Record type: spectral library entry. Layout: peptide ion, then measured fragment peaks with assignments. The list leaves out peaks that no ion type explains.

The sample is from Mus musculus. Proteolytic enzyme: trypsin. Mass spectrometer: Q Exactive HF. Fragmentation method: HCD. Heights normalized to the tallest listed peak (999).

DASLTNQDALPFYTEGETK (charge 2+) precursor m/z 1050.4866
129.103 (58) = y1-H2O
130.087 (35) = y1-NH3
136.076 (83) = immonium Y
147.113 (84) = y1
159.077 (51) = a2
173.129 (45) = int. SL-CO
187.072 (69) = b2
201.125 (42) = int. SL
215.140 (62) = int. LT
216.100 (51) = int. TN
243.110 (34) = int. NQ
244.094 (38) = int. QD
248.161 (80) = y2
256.095 (184) = b3-H2O
274.103 (145) = b3
284.164 (48) = int. SLT-H2O
302.172 (36) = int. SLT
369.170 (71) = b4-H2O
387.192 (37) = b4
434.224 (117) = y4
459.188 (62) = int. TNQD
470.230 (63) = b5-H2O
488.238 (68) = b5
545.263 (38) = y5-H2O
563.266 (97) = y5
638.287 (51) = int. PFYTE
664.316 (187) = y6
695.306 (35) = int. PFYTEG
712.329 (35) = b7-H2O
713.324 (46) = b7-NH3
827.375 (141) = y7
898.406 (44) = b9-H2O
899.391 (52) = b9-NH3
974.459 (51) = y8
1053.486 (64) = y9-H2O
1071.499 (999) = y9
1184.589 (159) = y10
1255.636 (115) = y11
1370.653 (140) = y12
1481.704 (42) = y13-NH3
1498.721 (50) = y13
1612.758 (80) = y14
1713.830 (49) = y15
Estimated probability: 99%